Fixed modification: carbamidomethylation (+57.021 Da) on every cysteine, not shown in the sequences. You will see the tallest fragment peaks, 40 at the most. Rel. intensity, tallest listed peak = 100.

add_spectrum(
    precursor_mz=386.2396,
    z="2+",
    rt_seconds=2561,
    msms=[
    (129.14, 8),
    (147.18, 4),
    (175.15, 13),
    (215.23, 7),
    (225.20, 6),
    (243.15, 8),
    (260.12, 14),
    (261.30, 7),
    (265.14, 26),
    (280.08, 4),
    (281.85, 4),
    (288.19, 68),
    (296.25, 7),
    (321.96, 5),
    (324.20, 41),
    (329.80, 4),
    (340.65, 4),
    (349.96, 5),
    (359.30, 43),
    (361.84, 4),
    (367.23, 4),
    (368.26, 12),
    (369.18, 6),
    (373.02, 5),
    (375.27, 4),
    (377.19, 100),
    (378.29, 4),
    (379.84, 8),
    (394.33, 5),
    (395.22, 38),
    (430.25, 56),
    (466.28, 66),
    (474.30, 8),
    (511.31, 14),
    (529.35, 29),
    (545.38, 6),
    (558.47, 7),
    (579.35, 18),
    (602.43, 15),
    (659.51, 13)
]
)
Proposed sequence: EIVAALR [99%]
Modifications: none
Elemental formula: C34H62N10O10
Bond coverage: 5 of 6
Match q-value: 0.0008
From protein: 2,3,4,5-tetrahydropyridine-2,6-dicarboxylate N-acetyltransferase (dapH, A6QGU8)
Location: 229-235
Precursor neutral mass: 770.465 Da
Residues the ladder does not order: E1-I2
Ions assigned: 175.15 is y1, 215.23 is a2, 225.20 is b2-H2O, 243.15 is b2, 265.14 is y5(2+), 288.19 is y2, 324.20 is b3-H2O, 359.30 is y3, 377.19 is precursor-H2O(2+), 395.22 is b4-H2O, 430.25 is y4, 466.28 is b5-H2O, 511.31 is y5-H2O, 529.35 is y5, 579.35 is b6-H2O

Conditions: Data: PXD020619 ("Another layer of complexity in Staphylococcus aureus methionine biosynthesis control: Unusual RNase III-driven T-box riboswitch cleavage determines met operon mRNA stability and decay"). Sample: Staphylococcus aureus subsp. aureus str. Newman. Experimental condition: strain: Newman; material: cells; medium: chemically defined medium without methionine; treatment: methionine addition after methionine deprivation; dose: 10 mM methionine; time: 240 min after methionine addition; method: Orbitrap Elite, label-free. Proteolysis was carried out with trypsin. Tandem mass spectra were obtained by CID. Fragment tolerance: 0.5 m/z.